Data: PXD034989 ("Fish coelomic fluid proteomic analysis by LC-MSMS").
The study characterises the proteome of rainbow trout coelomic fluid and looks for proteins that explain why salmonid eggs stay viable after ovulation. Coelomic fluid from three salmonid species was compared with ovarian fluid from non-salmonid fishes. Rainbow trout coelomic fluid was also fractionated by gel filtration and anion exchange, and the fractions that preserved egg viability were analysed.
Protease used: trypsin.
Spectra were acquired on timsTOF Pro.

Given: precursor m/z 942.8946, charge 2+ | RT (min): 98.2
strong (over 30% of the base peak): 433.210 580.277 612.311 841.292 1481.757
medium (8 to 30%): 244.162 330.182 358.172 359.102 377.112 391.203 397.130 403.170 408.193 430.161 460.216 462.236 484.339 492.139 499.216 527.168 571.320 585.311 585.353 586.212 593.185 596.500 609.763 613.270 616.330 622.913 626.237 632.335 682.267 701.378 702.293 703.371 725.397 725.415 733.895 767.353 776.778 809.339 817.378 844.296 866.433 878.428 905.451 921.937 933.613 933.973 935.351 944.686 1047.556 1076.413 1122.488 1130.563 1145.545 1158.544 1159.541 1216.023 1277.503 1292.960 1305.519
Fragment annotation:
| m/z | ion |
|---|---|
| 433.210 | y4 |
| 580.277 | y5 +F |
| 1145.545 | y10 |
| 492.139 | b4 |
| 593.185 | b5 +T |
| 841.292 | b7 +FT |
| 1305.519 | b11 |
| 359.102 | int TDC[Carbamidomethyl]-H2O |
| 377.112 | int TDC[Carbamidomethyl] |
| 408.193 | int FM[Oxidation]L |
Suggested sequence: DTDC[Carbamidomethyl]TFTGFM[Oxidation]LFPM[Oxidation]IG, 90%
Chemical formula: C83H121N17O27S3
Mass error: -1.8 ppm
Backbone bonds with an ion: 6 of 15
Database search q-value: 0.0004